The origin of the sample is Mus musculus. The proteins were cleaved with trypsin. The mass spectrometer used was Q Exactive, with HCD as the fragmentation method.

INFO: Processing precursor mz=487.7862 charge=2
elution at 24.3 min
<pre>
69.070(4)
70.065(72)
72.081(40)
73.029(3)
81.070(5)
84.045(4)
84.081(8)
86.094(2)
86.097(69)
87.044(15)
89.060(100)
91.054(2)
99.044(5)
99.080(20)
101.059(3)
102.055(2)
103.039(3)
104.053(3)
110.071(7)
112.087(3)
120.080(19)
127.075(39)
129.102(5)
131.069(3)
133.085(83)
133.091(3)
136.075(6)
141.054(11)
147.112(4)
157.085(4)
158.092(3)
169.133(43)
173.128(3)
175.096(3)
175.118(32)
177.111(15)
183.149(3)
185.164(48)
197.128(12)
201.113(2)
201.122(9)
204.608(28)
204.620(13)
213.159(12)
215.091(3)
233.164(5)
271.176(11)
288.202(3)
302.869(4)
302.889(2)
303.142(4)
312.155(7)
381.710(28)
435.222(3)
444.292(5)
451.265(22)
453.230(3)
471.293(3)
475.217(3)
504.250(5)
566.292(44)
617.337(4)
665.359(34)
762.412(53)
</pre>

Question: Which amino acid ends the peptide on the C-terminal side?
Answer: Arginine, written R.

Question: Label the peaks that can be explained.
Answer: 175.118 [y(1)]; 288.202 [y(2)]; 451.265 [y(3)]; 566.292 [y(4)]; 665.359 [y(5)]; 762.412 [y(6)]; 381.710 [y(6) 2+]; 213.159 [b(2)]; 158.092 [y(1)-NH3]; 271.176 [y(2)-NH3]; 185.164 [a(2)]; 169.133 [int PV-CO]; 197.128 [int PV]; 312.155 [int PVD]; 475.217 [int PVDY]; 70.065 [immonium P]; 72.081 [immonium V]; 86.097 [immonium L/I]; 112.087 [immonium R-NH3]; 136.075 [immonium Y]

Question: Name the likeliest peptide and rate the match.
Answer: VLPVDYLR
Match confidence: secure, 99%

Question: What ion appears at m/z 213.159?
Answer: The peak at m/z 213.159 is assigned to b(2), which represents the first 2 residues (VL), charge 1+.

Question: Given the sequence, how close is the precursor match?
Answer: The calculated m/z equals 487.7871; accordingly, the error equals -1.9 ppm.

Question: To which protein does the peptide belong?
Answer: L-threonine aldolase (Tha1, Q6XPS7), residues 188 to 195.

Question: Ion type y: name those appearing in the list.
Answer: y1, y2, y3, y4, y5 and y6.